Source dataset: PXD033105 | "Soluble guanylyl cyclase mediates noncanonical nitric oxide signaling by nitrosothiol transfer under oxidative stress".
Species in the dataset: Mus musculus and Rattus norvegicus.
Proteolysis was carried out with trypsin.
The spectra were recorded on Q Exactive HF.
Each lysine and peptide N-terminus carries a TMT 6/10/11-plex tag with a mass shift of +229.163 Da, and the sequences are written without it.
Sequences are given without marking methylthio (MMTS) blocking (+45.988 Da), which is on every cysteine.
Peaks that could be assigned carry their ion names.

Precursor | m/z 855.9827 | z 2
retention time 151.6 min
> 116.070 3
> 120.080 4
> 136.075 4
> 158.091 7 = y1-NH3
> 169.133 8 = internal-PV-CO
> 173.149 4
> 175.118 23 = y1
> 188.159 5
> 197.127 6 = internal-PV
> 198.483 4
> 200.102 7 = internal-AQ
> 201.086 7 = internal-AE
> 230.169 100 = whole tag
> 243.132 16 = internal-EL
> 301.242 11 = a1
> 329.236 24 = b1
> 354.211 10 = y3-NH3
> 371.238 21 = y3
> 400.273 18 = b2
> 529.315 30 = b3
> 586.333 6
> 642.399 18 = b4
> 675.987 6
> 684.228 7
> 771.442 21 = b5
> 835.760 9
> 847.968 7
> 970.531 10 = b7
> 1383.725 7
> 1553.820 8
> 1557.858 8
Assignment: VAELEAQVAAEPVR - 99%
Precursor error: -0.4 ppm
Organism: Rattus norvegicus
Order taken from the database: A6-Q7, V8-E11, P12-V13